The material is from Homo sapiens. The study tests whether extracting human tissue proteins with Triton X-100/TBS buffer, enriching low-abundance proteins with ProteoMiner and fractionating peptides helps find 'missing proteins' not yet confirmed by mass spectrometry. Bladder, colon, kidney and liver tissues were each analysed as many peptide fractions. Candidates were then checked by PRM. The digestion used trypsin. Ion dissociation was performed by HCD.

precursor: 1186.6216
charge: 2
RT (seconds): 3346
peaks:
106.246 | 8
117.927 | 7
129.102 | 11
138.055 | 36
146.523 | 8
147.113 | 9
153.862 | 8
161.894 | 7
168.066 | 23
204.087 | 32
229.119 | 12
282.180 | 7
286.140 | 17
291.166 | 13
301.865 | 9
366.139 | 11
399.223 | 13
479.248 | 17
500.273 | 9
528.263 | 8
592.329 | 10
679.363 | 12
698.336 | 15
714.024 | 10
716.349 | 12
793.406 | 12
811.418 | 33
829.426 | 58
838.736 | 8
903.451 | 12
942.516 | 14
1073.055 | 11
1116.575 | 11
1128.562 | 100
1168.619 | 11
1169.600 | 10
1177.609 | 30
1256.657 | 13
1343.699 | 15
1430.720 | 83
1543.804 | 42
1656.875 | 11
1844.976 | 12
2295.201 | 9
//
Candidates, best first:
- DLGLESTLISSKPQSHSLSTSGK 99%
PTMs: none | Monoisotopic mass: 2371.2231 Da | Bond coverage: 16 of 22 | Protein's organism: Homo sapiens | Order taken from the database: D1-L2, S6-T7, P13-Q14, S15-H16, S19-T20, S21-G22
Labelled peaks: y1-H2O (129.102); y1 (147.113); b2 (229.119); b3 (286.140); y3 (291.166); b4 (399.223); y5 (479.248); a5 (500.273); b5 (528.263); y6 (592.329); y7 (679.363); b7-H2O (698.336); b7 (716.349); b8-H2O (811.418); b8 (829.426); y9 (903.451); b9 (942.516); b11 (1116.575); y11 (1128.562); prec-H2O++ (1177.609); y12 (1256.657); y13 (1343.699); y14 (1430.720); y15 (1543.804); y16 (1656.875); y18 (1844.976)